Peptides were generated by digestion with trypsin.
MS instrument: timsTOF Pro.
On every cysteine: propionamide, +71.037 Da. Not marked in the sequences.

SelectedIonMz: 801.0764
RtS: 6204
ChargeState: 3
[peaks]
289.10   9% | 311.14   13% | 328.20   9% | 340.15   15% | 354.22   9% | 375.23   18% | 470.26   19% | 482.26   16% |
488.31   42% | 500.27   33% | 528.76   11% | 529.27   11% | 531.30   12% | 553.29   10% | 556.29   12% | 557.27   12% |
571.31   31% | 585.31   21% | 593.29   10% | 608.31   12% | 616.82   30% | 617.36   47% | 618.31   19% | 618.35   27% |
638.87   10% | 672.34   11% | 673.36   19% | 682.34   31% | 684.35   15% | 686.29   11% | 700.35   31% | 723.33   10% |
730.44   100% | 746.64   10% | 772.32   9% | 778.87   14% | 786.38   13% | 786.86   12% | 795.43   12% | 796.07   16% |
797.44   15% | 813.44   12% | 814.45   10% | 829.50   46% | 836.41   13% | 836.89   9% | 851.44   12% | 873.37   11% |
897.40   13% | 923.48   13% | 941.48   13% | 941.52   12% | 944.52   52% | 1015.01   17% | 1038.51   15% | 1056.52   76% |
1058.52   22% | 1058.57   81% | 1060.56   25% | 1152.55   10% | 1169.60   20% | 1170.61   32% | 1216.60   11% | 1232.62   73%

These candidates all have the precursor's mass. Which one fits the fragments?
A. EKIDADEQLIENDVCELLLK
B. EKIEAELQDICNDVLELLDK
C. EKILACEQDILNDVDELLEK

Answer: B

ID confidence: near certain
Assignments:
730.44  y6
1058.57  y9
1056.52  b9
1232.62  y10
944.52  y8
617.36  y5
829.50  y7
488.31  y4
500.27  b4
571.31  b5
682.34  b6-H2O
700.35  b6
616.82  y10 2+
585.31  b10 2+
1169.60  b10
673.36  y11 2+
470.26  int LQDI
375.23  y3
482.26  b4-H2O
1038.51  b9-H2O
941.48  b8
786.38  y13-NH3 2+
836.41  b14 2+
923.48  b8-H2O
813.44  b7
795.43  b7-H2O
851.44  y14 2+
608.31  y10-NH3 2+
786.86  b13 2+
529.27  b9 2+ isotope
528.76  b9 2+
672.34  b11 2+
553.29  b5-H2O
289.10  int CN